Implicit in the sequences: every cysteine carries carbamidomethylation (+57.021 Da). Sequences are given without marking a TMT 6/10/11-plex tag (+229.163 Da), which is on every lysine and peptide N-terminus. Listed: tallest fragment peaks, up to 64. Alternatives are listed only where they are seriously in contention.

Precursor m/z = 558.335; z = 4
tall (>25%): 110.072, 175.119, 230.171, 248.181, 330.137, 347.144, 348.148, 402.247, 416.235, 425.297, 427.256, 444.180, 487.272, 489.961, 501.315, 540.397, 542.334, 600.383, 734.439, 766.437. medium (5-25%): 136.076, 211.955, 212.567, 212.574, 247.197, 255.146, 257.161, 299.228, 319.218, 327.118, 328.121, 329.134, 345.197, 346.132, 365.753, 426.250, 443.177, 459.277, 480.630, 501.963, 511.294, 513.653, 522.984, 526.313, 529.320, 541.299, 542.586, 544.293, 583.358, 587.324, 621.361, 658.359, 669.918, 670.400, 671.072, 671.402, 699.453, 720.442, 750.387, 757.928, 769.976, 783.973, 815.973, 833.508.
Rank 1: KM[Oxidation]NRLEVGEVVVGAVR
Confidence: strong, 90%
Alternatives: n/a
PTMs: oxidation on M2
Molecular formula: C91[13C]8H174N26[15N]2O27S
Monoisotopic mass: 2229.3033 Da
Explained intensity: 25%
Bond coverage: 5 of 15
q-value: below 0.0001
Order not shown by the fragments: K1-E9, G13-V15
Interpreted peaks:
175.119: y1 +R
402.247: y4 +GAV
501.315: y5 +V
600.383: y6 +V
699.453: y7 +V
766.437: b9(2+)
511.294: b9(3+)
815.973: b10(2+) +V
257.161: y2-NH3
583.358: y6-NH3
757.928: b9-NH3(2+)
542.334: prec-CH4SO(4+)
230.171: whole tag
542.586: prec-CH4SO(4+) isotope

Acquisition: The sample was taken from Synechococcus elongatus PCC 7942 = FACHB-805. Experimental condition: strain: PCC 7942; method: TMT labelling, nanoLC-MS/MS Q Exactive HF-X, HCD DDA; mixed conditions: uninduced, 2 h induced, 4 h induced degron system (3 replicates each). enzyme=trypsin.